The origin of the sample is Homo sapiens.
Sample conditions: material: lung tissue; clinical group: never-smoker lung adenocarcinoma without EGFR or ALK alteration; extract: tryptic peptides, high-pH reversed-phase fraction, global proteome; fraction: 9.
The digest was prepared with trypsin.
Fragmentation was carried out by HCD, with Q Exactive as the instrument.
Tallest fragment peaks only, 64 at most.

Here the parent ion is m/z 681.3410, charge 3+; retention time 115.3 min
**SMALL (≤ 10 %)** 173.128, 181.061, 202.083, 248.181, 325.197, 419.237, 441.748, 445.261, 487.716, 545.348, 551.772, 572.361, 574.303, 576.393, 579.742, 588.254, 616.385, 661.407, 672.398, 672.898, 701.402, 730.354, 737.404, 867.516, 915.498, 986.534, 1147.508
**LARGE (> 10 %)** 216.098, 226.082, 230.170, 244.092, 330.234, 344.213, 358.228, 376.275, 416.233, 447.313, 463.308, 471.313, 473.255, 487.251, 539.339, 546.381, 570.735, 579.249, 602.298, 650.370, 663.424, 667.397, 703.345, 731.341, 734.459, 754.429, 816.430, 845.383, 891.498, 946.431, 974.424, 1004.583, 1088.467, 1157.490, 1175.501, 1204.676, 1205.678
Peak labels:
- y1, 376.275
- y2, 539.339
- y3, 667.397
- y4, 754.429
- y5, 867.516
- b1, 344.213
- b2, 473.255
- b3, 602.298
- b4, 731.341
- b5, 845.383
- b6, 974.424
- b7, 1088.467
- b8, 1175.501
- y3-NH3, 650.370
- y4-NH3, 737.404
- b8-H2O, 1157.490
- a2, 445.261
- a3, 574.303
- a4, 703.345
- a6, 946.431
- a8, 1147.508
- NS internal, 202.083
- SQ internal, 216.098
- EN-H2O internal, 226.082
- EN internal, 244.092
- intact tag, 230.170
Best match: [+229.1629]-NEEENENSISQYK[+229.1629]
ID confidence: 99%
Modified residues: a TMT 6/10/11-plex tag on the N-terminus and a TMT 6/10/11-plex tag on K13 | Backbone bonds with an ion: 12 of 12 | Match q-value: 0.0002 | Protein: Small ribosomal subunit protein mS35 (MRPS35, P82673) | Position in protein: 301-313